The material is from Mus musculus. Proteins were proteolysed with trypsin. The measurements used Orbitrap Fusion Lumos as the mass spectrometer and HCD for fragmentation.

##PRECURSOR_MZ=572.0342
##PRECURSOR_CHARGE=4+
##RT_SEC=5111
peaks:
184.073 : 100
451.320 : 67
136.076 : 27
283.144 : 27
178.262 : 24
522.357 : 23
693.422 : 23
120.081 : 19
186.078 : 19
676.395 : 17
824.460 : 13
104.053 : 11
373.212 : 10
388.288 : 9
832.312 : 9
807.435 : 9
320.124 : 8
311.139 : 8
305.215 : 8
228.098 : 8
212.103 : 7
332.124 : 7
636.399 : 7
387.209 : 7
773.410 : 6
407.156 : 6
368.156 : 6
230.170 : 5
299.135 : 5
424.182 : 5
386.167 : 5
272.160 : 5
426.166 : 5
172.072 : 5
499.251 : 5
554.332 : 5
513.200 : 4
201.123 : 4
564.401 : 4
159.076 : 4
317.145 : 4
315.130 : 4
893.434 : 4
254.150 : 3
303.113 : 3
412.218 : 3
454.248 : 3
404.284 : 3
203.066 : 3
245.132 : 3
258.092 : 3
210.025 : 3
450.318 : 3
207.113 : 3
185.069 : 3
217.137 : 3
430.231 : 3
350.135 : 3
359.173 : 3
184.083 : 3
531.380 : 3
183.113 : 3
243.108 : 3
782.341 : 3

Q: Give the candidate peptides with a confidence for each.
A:
- YFDSFGDLSSASAIMGNAK[TMTpro]: near certain

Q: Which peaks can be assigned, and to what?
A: 451.320 -> y1+; 136.076 -> imm(Y); 283.144 -> a2+; 522.357 -> y2+; 693.422 -> y4+; 120.081 -> imm(F); 676.395 -> y4-NH3+; 824.460 -> y5+; 104.053 -> imm(M); 832.312 -> b7+; 807.435 -> y5-NH3+; 320.124 -> internal FGD; 311.139 -> b2+; 305.215 -> cleaved tag; 332.124 -> internal FDS-H2O; 636.399 -> y3+; 407.156 -> internal DSFG; 272.160 -> internal SAI; 426.166 -> b3+; 172.072 -> internal GN; 513.200 -> b4+; 201.123 -> internal LS; 159.076 -> internal SA; 317.145 -> internal SASA; 254.150 -> internal SAI-H2O; 303.113 -> internal MGN; 203.066 -> internal DS; 245.132 -> internal IM; 217.137 -> internal IM-CO; 350.135 -> internal FDS; 183.113 -> internal LS-H2O; 243.108 -> internal GNA